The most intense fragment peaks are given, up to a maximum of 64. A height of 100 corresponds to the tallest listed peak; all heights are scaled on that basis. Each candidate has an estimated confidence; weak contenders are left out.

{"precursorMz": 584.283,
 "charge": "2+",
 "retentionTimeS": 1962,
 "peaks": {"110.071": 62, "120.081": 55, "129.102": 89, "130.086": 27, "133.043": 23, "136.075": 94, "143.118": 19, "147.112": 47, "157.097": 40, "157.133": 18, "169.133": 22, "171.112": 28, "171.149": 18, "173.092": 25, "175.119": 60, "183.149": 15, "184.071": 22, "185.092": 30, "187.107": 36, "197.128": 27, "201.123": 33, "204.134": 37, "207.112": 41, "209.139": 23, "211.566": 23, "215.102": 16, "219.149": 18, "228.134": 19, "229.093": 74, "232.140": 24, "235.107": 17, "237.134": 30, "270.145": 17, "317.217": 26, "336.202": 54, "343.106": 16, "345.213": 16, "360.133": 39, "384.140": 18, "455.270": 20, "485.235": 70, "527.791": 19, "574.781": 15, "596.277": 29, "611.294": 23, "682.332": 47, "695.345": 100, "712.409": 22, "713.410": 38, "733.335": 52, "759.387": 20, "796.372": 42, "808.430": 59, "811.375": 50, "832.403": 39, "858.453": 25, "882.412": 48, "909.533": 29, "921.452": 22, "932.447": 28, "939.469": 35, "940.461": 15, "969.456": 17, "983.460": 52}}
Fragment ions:
- 175.119: y1
- 232.140: y2
- 596.277: y5
- 695.345: y6
- 808.430: y7
- 939.469: y8
- 229.093: b2
- 360.133: b3
- 921.452: y8-H2O
- 343.106: b3-NH3
- 136.075: imm. Y
Putative IDs: {"NNMIVNYSGR": 0.99}
Matched intensity: 25%; Backbone bonds with an ion: 6 of 9; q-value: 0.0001; Protein match: Uncharacterized protein LOC116287357 (LOC116287357, A0A6P8H0D8); Residues: 723-732

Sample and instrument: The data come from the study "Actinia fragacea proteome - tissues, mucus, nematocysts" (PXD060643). The sample analysed here came from Actinia fragacea. Conditions of this sample: material: nematocysts; extract: SDT buffer protein extract, trypsin digest. Proteolytic enzyme: trypsin. MS/MS acquired on Q Exactive HF.